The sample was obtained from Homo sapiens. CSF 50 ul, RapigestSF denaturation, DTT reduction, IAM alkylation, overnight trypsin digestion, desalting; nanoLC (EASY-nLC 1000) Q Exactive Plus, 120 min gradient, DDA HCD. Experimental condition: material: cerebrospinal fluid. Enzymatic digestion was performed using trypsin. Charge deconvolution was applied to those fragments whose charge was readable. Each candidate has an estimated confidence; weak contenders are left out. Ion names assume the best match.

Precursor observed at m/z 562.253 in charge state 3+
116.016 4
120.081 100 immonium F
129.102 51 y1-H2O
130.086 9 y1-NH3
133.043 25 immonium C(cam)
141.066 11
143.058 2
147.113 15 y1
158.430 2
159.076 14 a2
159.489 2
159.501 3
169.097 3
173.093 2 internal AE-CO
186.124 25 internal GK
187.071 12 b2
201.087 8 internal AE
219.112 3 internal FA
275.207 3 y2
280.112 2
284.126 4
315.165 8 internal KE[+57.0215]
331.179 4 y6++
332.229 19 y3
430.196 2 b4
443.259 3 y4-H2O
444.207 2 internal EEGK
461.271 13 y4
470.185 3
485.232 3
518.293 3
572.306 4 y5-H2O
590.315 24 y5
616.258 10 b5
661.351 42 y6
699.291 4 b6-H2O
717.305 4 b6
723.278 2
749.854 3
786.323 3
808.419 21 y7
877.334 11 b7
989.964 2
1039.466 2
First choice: ADDKE[+57.0215]TC[+57.0215]FAEEGKK (prob. 0.40); ADDK[+57.0215]ETC[+57.0215]FAEEGKK (prob. 0.20); ADD[+57.0215]KETC[+57.0215]FAEEGKK (prob. 0.10); [+57.0215]-ADDKETC[+57.0215]FAEEGKK (prob. 0.05); anything else (prob. 0.25)